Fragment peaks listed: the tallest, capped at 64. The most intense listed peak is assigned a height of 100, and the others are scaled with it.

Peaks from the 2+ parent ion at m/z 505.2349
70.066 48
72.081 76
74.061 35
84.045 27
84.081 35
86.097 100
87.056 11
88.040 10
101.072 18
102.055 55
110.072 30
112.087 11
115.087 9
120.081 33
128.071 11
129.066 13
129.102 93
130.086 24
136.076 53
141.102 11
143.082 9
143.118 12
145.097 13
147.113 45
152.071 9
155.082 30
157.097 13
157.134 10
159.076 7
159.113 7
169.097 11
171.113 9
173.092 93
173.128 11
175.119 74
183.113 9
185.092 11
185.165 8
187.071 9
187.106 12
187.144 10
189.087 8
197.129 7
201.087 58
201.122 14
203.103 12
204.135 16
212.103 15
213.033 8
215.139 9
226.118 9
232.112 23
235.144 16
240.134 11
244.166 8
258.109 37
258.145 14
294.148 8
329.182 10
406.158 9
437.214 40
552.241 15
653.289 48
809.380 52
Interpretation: AEGVTDFDR (confidence 99%)
Molecular formula: C42H64N12O17
Error: +4.0 ppm
Matched intensity: 44%
Backbone bonds with an ion: 6 of 8
Source protein: Hydroxysteroid dehydrogenase-like protein 2 (dhs-6, Q09979)
Species: Caenorhabditis elegans
Fragment ions: 72.081 is imm V, 74.061 is imm T, 84.045 is imm E-H2O, 88.040 is imm D, 102.055 is imm E, 112.087 is imm R-NH3, 120.081 is imm F, 173.092 is a2, 175.119 is y1, 201.087 is b2, 240.134 is internal GVT-H2O, 258.109 is b3, 258.145 is internal GVT, 437.214 is y3, 552.241 is y4, 653.289 is y5, 809.380 is y7

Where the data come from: Organisms in this study: Caenorhabditis elegans and Homo sapiens. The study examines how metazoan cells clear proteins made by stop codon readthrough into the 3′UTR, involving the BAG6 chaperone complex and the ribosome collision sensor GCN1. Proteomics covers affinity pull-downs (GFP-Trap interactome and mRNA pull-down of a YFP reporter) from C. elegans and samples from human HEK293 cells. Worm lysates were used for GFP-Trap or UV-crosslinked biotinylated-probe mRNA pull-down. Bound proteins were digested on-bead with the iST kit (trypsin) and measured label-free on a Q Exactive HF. Peptides were produced with trypsin as the protease. Spectra were recorded on Q Exactive HF using HCD fragmentation.